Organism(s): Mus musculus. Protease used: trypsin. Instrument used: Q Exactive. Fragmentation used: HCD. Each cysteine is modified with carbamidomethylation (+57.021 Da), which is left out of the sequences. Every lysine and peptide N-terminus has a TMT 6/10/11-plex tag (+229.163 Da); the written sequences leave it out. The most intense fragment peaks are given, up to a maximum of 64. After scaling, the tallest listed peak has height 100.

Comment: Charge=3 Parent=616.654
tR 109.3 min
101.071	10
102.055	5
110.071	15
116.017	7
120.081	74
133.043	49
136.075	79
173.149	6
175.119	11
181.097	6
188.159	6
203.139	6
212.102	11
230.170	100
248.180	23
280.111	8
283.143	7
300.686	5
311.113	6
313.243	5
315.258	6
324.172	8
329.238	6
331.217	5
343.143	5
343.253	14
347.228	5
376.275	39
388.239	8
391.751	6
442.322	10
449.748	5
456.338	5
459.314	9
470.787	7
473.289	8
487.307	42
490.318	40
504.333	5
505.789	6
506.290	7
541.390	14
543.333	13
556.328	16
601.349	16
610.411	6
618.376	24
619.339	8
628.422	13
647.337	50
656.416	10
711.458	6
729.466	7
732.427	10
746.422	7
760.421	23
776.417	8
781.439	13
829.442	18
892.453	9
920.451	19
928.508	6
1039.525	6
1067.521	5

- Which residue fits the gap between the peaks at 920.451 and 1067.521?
  The gap comes to 147.070. The residue that fits is phenylalanine (F), residue mass 147.068.

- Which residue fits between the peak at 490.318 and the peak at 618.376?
  The peaks are 128.058 apart, matching glutamine (Q) with residue mass 128.059.

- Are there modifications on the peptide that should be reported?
  Negative.

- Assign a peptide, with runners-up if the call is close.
  #1 TGVCICFYQNK (confidence 0.99)

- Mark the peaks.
  230.170 (intact tag), 136.075 (imm Y), 120.081 (imm F), 647.337 (b4), 133.043 (imm C(cam)), 487.307 (b3), 490.318 (y2), 376.275 (y1), 618.376 (y3), 760.421 (b5), 920.451 (b6), 601.349 (y3-NH3), 781.439 (y4), 101.071 (imm Q), 732.427 (a5), 892.453 (a6), 459.314 (a3), 619.339 (a4), 473.289 (y2-NH3), 388.239 (b2), 1039.525 (a7), 928.508 (y5), 1067.521 (b7), 331.217 (b1)